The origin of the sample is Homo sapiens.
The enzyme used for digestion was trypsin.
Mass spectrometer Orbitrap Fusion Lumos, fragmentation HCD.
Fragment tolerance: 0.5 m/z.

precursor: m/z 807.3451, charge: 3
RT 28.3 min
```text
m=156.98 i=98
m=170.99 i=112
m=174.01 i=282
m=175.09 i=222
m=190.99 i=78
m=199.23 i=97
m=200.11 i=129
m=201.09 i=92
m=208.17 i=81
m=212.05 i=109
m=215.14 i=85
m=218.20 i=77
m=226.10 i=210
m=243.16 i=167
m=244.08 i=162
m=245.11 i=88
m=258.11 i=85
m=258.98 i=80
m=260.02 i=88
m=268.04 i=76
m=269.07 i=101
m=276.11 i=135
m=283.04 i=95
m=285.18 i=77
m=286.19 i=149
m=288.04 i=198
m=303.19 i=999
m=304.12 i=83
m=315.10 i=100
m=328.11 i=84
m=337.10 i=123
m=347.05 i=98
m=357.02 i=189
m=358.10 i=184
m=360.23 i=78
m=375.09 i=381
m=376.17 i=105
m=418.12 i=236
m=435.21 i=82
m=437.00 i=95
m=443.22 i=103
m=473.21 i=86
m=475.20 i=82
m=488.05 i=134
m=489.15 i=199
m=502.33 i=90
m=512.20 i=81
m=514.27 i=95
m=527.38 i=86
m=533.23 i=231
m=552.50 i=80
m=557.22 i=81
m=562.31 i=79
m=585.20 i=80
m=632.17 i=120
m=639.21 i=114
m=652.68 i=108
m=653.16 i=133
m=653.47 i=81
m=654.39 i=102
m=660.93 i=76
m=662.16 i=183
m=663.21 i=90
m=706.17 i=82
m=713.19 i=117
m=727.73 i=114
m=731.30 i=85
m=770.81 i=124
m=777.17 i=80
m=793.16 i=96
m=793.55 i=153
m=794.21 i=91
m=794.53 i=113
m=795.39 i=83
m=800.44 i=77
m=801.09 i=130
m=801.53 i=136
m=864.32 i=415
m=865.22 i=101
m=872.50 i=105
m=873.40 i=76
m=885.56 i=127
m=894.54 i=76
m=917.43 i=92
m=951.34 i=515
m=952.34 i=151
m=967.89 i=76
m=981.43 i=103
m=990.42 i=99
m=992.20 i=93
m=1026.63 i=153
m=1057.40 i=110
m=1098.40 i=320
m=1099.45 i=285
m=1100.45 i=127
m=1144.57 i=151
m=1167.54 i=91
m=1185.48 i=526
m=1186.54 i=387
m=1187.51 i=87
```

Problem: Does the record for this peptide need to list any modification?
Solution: Yes, it carries acetylation on the N-terminus.

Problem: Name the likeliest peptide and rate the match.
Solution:
- (ac)-MNSMKTEENKSFSAMEDDQR	99%

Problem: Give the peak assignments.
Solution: y2 at 303.19 | y10 at 1185.48 | y8 at 951.34 | y7 or b7 at 864.32 | y10 isotope at 1186.54 | b3 at 375.09 | y9 at 1098.40 | b1 at 174.01 | y3 at 418.12 | y4 at 533.23 | y1 at 175.09 | b4-NH3 at 489.15 | b2 at 288.04 | y5 at 662.16 | y8 isotope at 952.34 | b3 isotope at 376.17 | a3 at 347.05 | y6 at 793.16 | y5 isotope at 663.21 | a2 at 260.02 | y2-H2O at 285.18